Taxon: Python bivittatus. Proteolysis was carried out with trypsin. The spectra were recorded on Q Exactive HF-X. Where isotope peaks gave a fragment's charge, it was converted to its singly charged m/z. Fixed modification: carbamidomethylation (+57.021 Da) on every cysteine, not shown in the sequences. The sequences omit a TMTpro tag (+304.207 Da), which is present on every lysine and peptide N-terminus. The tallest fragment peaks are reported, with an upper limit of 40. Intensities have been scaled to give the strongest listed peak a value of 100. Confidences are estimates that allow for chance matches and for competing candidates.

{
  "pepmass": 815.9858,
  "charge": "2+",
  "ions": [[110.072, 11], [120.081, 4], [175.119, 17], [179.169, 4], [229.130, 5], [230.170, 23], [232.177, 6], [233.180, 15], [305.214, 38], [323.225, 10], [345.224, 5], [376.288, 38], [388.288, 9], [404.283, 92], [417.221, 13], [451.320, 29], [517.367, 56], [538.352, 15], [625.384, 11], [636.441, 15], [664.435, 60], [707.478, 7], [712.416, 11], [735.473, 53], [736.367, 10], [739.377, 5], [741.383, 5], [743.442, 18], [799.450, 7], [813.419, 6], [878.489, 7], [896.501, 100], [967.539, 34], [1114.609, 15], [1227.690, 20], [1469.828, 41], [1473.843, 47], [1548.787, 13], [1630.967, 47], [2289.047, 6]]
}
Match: VLFAPSSSSK - 0.99
PTMs: only the fixed ones
Theoretical neutral mass: 1629.9587 Da
Error: -1.0 ppm
Share of listed intensity explained: 71%
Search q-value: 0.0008
Observed mass: 1629.957 Da
Residues whose order the peaks leave open: none
Peaks accounted for: 120.081 [imm(F)], 305.214 [whole tag], 376.288 [a1], 404.283 [b1], 451.320 [y1], 517.367 [b2], 538.352 [y2], 625.384 [y3], 636.441 [a3], 664.435 [b3], 707.478 [a4], 712.416 [y4], 735.473 [b4], 799.450 [y5], 878.489 [y6-H2O], 896.501 [y6], 967.539 [y7], 1114.609 [y8], 1227.690 [y9], 1630.967 [precursor]